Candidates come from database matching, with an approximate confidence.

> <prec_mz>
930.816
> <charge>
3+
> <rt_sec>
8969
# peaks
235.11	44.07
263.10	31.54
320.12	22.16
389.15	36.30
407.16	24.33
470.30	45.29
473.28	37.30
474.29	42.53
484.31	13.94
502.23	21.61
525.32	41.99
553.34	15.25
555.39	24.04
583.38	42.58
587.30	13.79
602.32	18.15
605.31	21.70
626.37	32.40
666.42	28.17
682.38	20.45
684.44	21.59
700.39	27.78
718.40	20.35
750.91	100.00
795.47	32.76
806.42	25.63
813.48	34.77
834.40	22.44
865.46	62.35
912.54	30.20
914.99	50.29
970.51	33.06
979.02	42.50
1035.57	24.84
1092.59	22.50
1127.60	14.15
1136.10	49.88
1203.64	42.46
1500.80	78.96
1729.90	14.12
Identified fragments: 750.91 y14^2+, 1500.80 y14, 865.46 y16^2+, 914.99 y17^2+, 1136.10 y21^2+, 235.11 a2, 979.02 y18^2+, 1203.64 y11, 525.32 y5, 389.15 b4-H2O, 970.51 y18-NH3^2+, 626.37 y6, 263.10 b2, 806.42 y15-NH3^2+, 1035.57 y19^2+, 407.16 b4, 1092.59 y20^2+, 834.40 b8, 320.12 b3, 502.23 b5-H2O, 602.32 y11^2+, 1729.90 y16
Putative peptide: DFGSLSNLQVTQPTVGMNFKTPRGPV
Confidence: secure
PTMs: none
Backbone bonds with an ion: 13 of 25
Protein: Small ribosomal subunit protein eS17 (RPS17, P08708)
Precursor neutral mass: 2789.426 Da
Order taken from the database: D1-F2, T11-Q12, P13-V15, G16-K20, P22-V26

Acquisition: Organism(s): Homo sapiens. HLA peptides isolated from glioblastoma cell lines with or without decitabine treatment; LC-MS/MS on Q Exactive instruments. The method of fragmentation was HCD.